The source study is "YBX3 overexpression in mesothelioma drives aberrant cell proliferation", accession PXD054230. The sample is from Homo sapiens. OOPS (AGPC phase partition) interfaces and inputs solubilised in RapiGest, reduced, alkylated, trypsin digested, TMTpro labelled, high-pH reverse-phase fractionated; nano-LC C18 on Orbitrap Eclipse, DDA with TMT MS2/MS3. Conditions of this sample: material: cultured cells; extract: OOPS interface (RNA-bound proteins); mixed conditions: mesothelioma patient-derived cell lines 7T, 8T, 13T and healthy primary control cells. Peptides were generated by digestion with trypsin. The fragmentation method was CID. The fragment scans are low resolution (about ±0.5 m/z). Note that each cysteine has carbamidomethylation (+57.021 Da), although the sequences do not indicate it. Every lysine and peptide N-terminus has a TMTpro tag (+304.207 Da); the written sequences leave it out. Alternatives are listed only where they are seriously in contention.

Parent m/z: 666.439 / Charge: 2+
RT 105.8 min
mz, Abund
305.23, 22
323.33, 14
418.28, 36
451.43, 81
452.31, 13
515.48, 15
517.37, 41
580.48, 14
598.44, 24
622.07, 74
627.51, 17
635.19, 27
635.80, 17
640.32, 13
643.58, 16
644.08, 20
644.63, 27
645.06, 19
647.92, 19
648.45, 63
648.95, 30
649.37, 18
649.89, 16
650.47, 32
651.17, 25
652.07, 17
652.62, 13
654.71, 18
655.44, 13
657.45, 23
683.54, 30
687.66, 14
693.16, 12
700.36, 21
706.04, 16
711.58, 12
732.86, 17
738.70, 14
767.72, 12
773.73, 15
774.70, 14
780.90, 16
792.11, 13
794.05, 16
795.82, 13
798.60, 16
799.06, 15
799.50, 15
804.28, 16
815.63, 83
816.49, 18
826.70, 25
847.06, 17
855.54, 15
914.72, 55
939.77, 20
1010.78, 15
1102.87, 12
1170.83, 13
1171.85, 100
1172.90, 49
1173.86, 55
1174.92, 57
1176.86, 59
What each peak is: {"815.63": "y7", "914.72": "y8 +V", "418.28": "b1 +L", "517.37": "b2 +V", "826.70": "b5 +PLV", "939.77": "b6 +I", "1010.78": "b7 +A", "305.23": "y2-NH3", "657.45": "parent-H2O^2+", "816.49": "y7 M+1"}
Top candidate: LVPLVIAFR
Posterior probability: 95%
Calculated monoisotopic mass: 1330.8661 Da | Explained intensity: 20% | Bonds covered: 5 of 8 | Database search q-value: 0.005 | Taxon: Homo sapiens | Residues the ladder does not order: P3-V5, F8-R9